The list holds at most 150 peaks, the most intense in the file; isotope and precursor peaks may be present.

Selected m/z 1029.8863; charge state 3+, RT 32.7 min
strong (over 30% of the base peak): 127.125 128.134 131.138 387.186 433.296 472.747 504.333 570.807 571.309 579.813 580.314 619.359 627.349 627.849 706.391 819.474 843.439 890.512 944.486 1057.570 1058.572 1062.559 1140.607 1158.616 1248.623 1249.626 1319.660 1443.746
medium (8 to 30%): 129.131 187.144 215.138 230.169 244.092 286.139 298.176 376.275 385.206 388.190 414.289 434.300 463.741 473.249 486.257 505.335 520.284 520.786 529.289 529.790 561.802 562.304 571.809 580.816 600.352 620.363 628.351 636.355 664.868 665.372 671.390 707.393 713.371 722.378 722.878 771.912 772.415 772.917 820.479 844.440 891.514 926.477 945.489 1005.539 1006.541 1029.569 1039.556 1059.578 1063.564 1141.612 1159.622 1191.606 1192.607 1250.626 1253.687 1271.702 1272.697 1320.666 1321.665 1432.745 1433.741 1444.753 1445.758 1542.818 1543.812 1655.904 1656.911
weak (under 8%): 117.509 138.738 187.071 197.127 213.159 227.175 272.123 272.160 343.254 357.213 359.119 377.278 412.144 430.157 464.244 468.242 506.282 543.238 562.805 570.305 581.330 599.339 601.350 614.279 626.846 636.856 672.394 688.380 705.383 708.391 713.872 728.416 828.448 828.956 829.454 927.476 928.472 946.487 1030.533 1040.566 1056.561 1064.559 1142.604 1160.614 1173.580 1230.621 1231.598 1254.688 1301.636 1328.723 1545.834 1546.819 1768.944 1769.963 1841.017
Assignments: tag reporter 127.125 | tag reporter 128.134 | tag reporter 129.131 | tag reporter 131.138 | GE internal 187.071 | TI-CO internal 187.144 | TI-H2O internal 197.127 | VL internal 213.159 | TI internal 215.138 | LL internal 227.175 | whole tag 230.169 | AGD internal 244.092 | GDV internal 272.123 | TLG internal 272.160 | LGD internal 286.139 | b1 343.254 | GEGD internal 359.119 | y1 376.275 | y1 isotope 377.278 | LGDV internal 385.206 | GDTI internal 387.186 | GDTI internal isotope 388.190 | b2 414.289 | y2 433.296 | y2 isotope 434.300 | y3 504.333 | y3 isotope 505.335 | b4 600.352 | y4-H2O 601.350 | y4 619.359 | y4 isotope 620.363 | b5 671.390 | b5 isotope 672.394 | y5-H2O 688.380 | y5 706.391 | y5 isotope 707.393 | y5 2nd isotope 708.391 | b6 728.416 | y6 819.474 | y6 isotope 820.479 | b7 843.439 | b7 isotope 844.440 | y7 890.512 | y7 isotope 891.514 | b8-H2O 926.477 | b8-H2O isotope 927.476 | b8 944.486 | b8 isotope 945.489 | b8 2nd isotope 946.487 | y8 1005.539 | y8 isotope 1006.541 | a9 1029.569 | b9-H2O 1039.556 | b9-H2O isotope 1040.566 | b9 1057.570 | b9 isotope 1058.572 | b9 2nd isotope 1059.578 | y9 1062.559 | y9 isotope 1063.564 | y9 2nd isotope 1064.559 | b10-H2O 1140.607 | b10-H2O isotope 1141.612 | b10 1158.616 | b10 isotope 1159.622 | y10 1191.606 | y10 isotope 1192.607 | y11-H2O 1230.621 | y11-NH3 1231.598 | y11 1248.623 | y11 isotope 1249.626 | y11 2nd isotope 1250.626 | b11-H2O 1253.687 | b11-H2O isotope 1254.688 | b11 1271.702 | b11 isotope 1272.697 | y12 1319.660 | y12 isotope 1320.666 | y12 2nd isotope 1321.665 | b12 1328.723 | y13 1432.745 | y13 isotope 1433.741 | b13 1443.746 | b13 isotope 1444.753 | b13 2nd isotope 1445.758 | b14 1542.818 | b14 isotope 1543.812 | y14 1545.834 | b15 1655.904 | b15 isotope 1656.911
Peptide call: (+229.16)-LAGEAGDTITLGDVLLAGEGDALSDAGK(+229.16)
Match probability: 99%
Mods: a TMT 6/10/11-plex tag on the N-terminus and a TMT 6/10/11-plex tag on K28 | Mass error: -0.6 ppm | Explained intensity: 68% | Bonds covered: 26 of 27 | From protein: Large ribosomal subunit protein bL21 (rplU, A0A222EXE4) | Position in protein: 25-52 | Taxon: Qipengyuania flava | Order not fixed by the main ion series: G3-E4

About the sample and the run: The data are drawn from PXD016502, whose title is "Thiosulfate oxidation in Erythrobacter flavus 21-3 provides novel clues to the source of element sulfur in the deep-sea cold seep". Species of origin: Qipengyuania flava. Cells lysed in 8 M urea with sonication, reduced, alkylated and digested with trypsin; TMT labelled; high-pH reversed-phase fractionation into 18 fractions; nanoLC-MS/MS on a Q Exactive Plus with an EASY-nLC 1000. Sample details: strain: 21-3; genome: CP032228; material: cells; genotype: wild type; medium: 2216E marine broth in artificial seawater. Proteins were digested with trypsin. Fragmentation by HCD; spectra measured on Q Exactive Plus.